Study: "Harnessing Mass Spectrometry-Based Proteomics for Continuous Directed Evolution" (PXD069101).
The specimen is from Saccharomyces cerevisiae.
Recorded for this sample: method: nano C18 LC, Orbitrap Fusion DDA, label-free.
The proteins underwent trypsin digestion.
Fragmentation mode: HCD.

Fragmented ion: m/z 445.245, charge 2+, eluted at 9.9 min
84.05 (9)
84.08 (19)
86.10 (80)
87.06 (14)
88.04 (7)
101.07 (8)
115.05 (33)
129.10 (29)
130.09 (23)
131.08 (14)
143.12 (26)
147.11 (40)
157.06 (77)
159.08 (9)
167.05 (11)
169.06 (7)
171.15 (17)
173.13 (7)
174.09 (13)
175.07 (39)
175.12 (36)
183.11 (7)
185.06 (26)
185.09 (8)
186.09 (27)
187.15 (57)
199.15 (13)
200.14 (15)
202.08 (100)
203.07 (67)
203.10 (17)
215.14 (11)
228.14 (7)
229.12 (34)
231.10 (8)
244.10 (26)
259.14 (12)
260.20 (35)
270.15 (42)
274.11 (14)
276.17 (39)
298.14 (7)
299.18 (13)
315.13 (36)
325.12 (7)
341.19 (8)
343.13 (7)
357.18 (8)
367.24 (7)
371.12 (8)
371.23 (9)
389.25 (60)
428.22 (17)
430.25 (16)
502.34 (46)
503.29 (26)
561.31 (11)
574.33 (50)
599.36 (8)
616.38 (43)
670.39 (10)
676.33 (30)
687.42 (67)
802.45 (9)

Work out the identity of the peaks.
  175.12 y1+
  276.17 y2+
  389.25 y3+
  502.34 y4+
  616.38 y5+
  687.42 y6+
  802.45 y7+
  203.07 b2+
  274.11 b3+
  259.14 y2-NH3+
  599.36 y5-NH3+
  670.39 y6-NH3+
  185.06 b2-H2O+
  371.12 b4-NH3+
  175.07 a2+
  299.18 internal ANL
  86.10 immonium L/I
  87.06 immonium N
  88.04 immonium D

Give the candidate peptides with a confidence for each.
SDANLITR
Confidence: 0.99